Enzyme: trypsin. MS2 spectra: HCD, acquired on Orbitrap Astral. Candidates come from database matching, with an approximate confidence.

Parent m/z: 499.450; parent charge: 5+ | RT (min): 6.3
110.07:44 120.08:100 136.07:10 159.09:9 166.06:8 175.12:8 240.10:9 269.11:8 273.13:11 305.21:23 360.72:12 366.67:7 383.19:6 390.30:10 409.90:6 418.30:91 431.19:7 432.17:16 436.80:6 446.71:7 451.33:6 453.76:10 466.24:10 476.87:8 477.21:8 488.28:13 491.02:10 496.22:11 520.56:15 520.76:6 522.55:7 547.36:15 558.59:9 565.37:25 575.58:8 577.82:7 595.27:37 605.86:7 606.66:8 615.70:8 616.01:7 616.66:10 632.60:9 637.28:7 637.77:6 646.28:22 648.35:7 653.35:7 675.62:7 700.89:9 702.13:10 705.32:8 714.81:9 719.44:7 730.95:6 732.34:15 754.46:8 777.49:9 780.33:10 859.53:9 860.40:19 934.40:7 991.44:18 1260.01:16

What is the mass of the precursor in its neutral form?
That works out to 2492.214 Da: (m/z − 1.00728) × 5.

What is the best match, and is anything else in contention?
[TMTpro]-LFQQIMHYHMQHEQYR (confident)

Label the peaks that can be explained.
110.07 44 immonium H
120.08 100 immonium F
136.07 10 immonium Y
159.09 9 ?
166.06 8 ?
175.12 8 y1
240.10 9 ?
269.11 8 internal-MH
273.13 11 ?
305.21 23 intact tag
360.72 12 ?
366.67 7 y5++
383.19 6 ?
390.30 10 a1
409.90 6 ?
418.30 91 b1
431.19 7 y9+++
432.17 16 internal-MHY
436.80 6 ?
446.71 7 ?
451.33 6 ?
453.76 10 ?
466.24 10 y3
476.87 8 ?
477.21 8 ?
488.28 13 ?
491.02 10 ?
496.22 11 y7++
520.56 15 y11+++
520.76 6 ?
522.55 7 ?
547.36 15 b2-H2O
558.59 9 ?
565.37 25 b2
575.58 8 ?
577.82 7 ?
595.27 37 ?
605.86 7 ?
606.66 8 ?
615.70 8 ?
616.01 7 ?
616.66 10 ?
632.60 9 ?
637.28 7 y9-H2O++
637.77 6 y9-NH3++
646.28 22 y9++
648.35 7 ?
653.35 7 ?
675.62 7 ?
700.89 9 ?
702.13 10 ?
705.32 8 ?
714.81 9 y10++
719.44 7 ?
730.95 6 ?
732.34 15 y5
754.46 8 ?
777.49 9 ?
780.33 10 y11++
859.53 9 ?
860.40 19 y6
934.40 7 ?
991.44 18 y7
1260.01 16 ?